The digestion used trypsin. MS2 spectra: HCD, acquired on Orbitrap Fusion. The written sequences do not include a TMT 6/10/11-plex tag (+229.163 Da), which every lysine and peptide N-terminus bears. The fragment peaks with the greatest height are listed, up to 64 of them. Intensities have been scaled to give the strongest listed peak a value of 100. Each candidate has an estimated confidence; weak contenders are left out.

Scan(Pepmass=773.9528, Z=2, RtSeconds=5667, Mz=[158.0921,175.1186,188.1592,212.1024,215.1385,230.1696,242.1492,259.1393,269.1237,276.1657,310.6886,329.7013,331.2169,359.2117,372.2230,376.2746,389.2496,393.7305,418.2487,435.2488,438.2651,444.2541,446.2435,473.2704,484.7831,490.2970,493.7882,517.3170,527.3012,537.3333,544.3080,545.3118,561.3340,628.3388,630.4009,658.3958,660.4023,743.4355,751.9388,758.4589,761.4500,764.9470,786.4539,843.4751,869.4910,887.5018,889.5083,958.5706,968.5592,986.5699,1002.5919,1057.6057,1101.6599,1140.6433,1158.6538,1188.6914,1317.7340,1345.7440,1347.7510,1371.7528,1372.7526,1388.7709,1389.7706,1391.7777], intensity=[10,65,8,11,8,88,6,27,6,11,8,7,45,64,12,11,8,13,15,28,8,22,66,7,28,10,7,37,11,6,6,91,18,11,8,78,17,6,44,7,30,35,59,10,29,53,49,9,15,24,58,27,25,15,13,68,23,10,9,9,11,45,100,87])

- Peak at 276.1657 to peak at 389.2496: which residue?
  The peaks are 113.0839 apart, matching leucine or isoleucine (L/I) with residue mass 113.0841.

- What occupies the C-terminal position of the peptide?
  It is arginine (R).

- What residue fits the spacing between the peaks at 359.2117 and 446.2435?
  The spacing of 87.0318 matches serine (S), whose residue mass is 87.0320.

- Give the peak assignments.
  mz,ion
175.1186,y1 +R
276.1657,y2 +T
389.2496,y3 +L
490.2970,y4 +T
561.3340,y5 +A
660.4023,y6 +V
761.4500,y7 +T
889.5083,y8 +Q
1002.5919,y9 +I
1101.6599,y10 +V
1188.6914,y11 +S
359.2117,b1 +E
446.2435,b2 +S
545.3118,b3 +V
658.3958,b4 +I
786.4539,b5 +Q
887.5018,b6 +T
986.5699,b7 +V
1057.6057,b8 +A
1158.6538,b9 +T
158.0921,y1-17
259.1393,y2-17
372.2230,y3-17
473.2704,y4-17
544.3080,y5-17
743.4355,y7-18
527.3012,b3-18
869.4910,b6-18
968.5592,b7-18
1140.6433,b9-18
331.2169,a1
418.2487,a2
517.3170,a3
630.4009,a4
758.4589,a5
958.5706,a7
764.9470,precursor-18^2+
215.1385,internal-TL
242.1492,internal-IQ
230.1696,tag ion

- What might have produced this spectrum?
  {"ESVIQTVATLTR": 0.99}

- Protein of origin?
  Microsomal triacylglycerol transfer protein (Mtp, Q9VIH3), residues 416 to 427.

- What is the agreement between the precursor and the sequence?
  From the calculated m/z, 773.9537, an error of -1.2 ppm follows.